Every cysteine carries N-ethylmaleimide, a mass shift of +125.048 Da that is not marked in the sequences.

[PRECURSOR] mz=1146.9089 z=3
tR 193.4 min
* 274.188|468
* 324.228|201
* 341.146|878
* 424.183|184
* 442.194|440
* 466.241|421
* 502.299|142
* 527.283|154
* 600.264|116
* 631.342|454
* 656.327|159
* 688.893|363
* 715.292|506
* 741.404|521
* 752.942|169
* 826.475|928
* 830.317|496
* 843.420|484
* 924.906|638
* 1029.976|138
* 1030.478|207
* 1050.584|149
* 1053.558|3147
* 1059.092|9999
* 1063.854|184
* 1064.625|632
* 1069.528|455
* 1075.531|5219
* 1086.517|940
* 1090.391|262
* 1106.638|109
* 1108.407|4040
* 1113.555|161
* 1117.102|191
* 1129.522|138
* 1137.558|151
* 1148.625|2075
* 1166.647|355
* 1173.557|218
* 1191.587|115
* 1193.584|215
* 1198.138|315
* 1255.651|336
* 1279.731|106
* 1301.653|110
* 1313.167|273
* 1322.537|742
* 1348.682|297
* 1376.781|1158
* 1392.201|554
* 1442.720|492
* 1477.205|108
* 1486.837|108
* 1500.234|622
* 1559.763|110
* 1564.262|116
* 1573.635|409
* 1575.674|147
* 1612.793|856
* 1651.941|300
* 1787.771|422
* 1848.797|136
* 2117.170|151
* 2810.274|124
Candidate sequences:
- TLPQDTSADDYDPRPDFKPIIPLPDEVEVR, 0.99
Modifications: none
Calculated mass: 3437.6991 Da
Mass error: +1.7 ppm
Intensity explained: 75%
Bond coverage: 20 of 29
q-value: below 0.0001
Protein's organism: Drosophila melanogaster
Neutral mass: 3437.705 Da
Marked peaks: y2 = 274.188, internal-PII = 324.228, internal-PQD = 341.146, internal-PQDT = 442.194, internal-DPRP = 466.241, y4 = 502.299, y9++ = 527.283, internal-PQDTSA = 600.264, y5 = 631.342, b6 = 656.327, y12++ = 688.893, internal-PRPDFK = 741.404, y13++ = 752.942, y14++ = 826.475, y7 = 843.420, y18-NH3++ = 1050.584, y9 = 1053.558, y18++ = 1059.092, y28+++ = 1075.531, y10-H2O = 1148.625, y10 = 1166.647, b21++ = 1193.584, y20++ = 1198.138, y21++ = 1255.651, y11 = 1279.731, y22++ = 1313.167, b12 = 1322.537, y23++ = 1348.682, y12 = 1376.781, y24++ = 1392.201, y25++ = 1442.720, y26++ = 1500.234, y27++ = 1564.262, y28++ = 1612.793, y14 = 1651.941, b16 = 1787.771, y18 = 2117.170

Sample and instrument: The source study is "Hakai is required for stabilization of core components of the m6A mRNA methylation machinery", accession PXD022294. The sample derives from Drosophila melanogaster. Sample conditions: strain: S2R+; material: cells; genotype: control knockdown (lacZ dsRNA). Enzyme: trypsin. Tandem mass spectra were obtained on Q Exactive Plus by means of HCD fragmentation.